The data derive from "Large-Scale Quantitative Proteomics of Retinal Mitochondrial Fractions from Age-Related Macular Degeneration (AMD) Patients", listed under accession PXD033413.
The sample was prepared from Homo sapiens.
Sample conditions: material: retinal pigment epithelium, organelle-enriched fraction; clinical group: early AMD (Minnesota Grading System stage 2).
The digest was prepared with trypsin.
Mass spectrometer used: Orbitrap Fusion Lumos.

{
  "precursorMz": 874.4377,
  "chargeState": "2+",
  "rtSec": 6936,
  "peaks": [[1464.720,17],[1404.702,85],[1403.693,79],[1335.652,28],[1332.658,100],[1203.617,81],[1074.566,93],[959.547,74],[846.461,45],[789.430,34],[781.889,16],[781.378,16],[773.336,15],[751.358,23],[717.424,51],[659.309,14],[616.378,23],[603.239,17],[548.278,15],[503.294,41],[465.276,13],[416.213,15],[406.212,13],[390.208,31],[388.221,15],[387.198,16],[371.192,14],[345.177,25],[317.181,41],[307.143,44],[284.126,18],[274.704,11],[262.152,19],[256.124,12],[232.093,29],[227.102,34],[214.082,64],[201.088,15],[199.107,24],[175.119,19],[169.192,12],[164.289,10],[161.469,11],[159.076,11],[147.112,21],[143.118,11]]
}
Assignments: 175.119 -> y1, 262.152 -> y2, 390.208 -> y3, 503.294 -> y4, 616.378 -> y5, 717.424 -> y6, 846.461 -> y7, 959.547 -> y8, 1074.566 -> y9, 1203.617 -> y10, 1332.658 -> y11, 1403.693 -> y12, 232.093 -> b3, 345.177 -> b4, 416.213 -> b5, 214.082 -> b3-H2O, 317.181 -> a4, 388.221 -> a5, 201.088 -> internal AE, 371.192 -> internal GLAE, 1404.702 -> y12 M+1
Suggested sequence: SSGLAEEDLETLLQSR
Confidence: secure
Molecular formula: C72H122N20O30 | Mass error: -1.6 ppm | Intensity explained: 68% | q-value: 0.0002 | Protein match: Citramalyl-CoA lyase, mitochondrial (CLYBL, Q8N0X4) | Protein's organism: Homo sapiens